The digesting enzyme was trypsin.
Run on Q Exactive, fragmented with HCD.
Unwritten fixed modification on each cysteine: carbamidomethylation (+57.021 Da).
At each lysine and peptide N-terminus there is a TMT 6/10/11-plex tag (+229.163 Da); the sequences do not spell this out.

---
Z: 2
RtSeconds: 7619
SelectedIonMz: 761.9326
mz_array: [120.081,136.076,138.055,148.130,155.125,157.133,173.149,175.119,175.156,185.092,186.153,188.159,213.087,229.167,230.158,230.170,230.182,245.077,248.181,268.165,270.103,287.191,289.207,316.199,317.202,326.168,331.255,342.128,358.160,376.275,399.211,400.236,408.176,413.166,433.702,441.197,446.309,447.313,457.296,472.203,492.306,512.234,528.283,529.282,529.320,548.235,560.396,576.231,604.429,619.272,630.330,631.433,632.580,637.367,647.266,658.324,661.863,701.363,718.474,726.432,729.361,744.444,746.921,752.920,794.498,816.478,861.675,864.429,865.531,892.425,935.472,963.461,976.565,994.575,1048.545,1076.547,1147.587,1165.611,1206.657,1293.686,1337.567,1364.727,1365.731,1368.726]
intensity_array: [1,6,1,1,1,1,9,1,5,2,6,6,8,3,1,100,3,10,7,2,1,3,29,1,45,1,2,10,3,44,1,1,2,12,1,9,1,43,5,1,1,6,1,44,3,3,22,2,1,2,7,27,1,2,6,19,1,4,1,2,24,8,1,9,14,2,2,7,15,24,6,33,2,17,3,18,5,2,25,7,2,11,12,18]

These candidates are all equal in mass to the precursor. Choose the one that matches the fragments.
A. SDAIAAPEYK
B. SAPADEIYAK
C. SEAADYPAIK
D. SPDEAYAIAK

Answer: D (SPDEAYAIAK). How many b and y ions match? 4 for A, 6 for B, 6 for C and 16 for D.

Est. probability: 99%
Labelled peaks:
mz,ion
136.076,Y immonium
185.092,PD-CO internal
213.087,PD internal
230.170,whole tag
245.077,DE internal
289.207,a1
317.202,b1
342.128,PDE internal
376.275,y1
413.166,PDEA internal
447.313,y2
529.282,b3
560.396,y3
576.231,PDEAY internal
630.330,a4
631.433,y4
647.266,PDEAYA internal
658.324,b4
701.363,a5
729.361,b5
752.920,precursor-H2O(2+)
794.498,y5
864.429,a6
865.531,y6
892.425,b6
935.472,a7
963.461,b7
976.565,y7-H2O
994.575,y7
1048.545,a8
1076.547,b8
1147.587,b9
1206.657,y9